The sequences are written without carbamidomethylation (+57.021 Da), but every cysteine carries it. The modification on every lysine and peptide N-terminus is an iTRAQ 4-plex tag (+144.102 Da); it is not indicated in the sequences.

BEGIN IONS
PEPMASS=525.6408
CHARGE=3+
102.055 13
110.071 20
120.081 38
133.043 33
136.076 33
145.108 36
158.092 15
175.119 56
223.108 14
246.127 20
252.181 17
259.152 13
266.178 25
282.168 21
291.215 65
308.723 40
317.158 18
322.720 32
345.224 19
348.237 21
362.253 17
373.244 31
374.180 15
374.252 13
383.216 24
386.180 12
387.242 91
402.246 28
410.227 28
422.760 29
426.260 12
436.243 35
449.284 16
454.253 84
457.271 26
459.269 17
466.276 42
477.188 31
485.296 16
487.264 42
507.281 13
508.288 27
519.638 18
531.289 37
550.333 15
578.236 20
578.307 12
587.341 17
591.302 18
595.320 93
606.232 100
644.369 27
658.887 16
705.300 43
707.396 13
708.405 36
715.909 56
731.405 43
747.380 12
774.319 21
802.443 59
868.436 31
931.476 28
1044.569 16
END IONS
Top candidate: NKLEASIENLR - firm, 99%
PTMs: only the fixed ones | Molecular formula: C62[13C]6H119N19[15N]2O21 | Calculated mass: 1573.9031 Da | Mass error: -1.6 ppm | Intensity explained: 35% | Cleavages seen: 9 of 10 | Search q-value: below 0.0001 | Taxon: Mus musculus | Measured neutral mass: 1573.901 Da
Assigned peaks: 102.055 E immonium | 145.108 intact tag | 158.092 y1-NH3+ | 175.119 y1+ | 259.152 b1+ | 266.178 b2++ | 322.720 b3++ | 387.242 b4++ | 402.246 y3+ | 422.760 b5++ | 457.271 b6-H2O++ | 466.276 b6++ | 519.638 precursor-H2O+++ | 531.289 y4+ | 587.341 b8++ | 644.369 y5+ | 658.887 y10++ | 731.405 y6+ | 802.443 y7+ | 931.476 y8+ | 1044.569 y9+

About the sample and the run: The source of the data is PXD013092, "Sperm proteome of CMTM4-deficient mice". Taxon: Mus musculus. The sample: material: sperm; itraq mix: Cmtm4 knockout and wild type. Digestion: trypsin. Instrument = Q Exactive.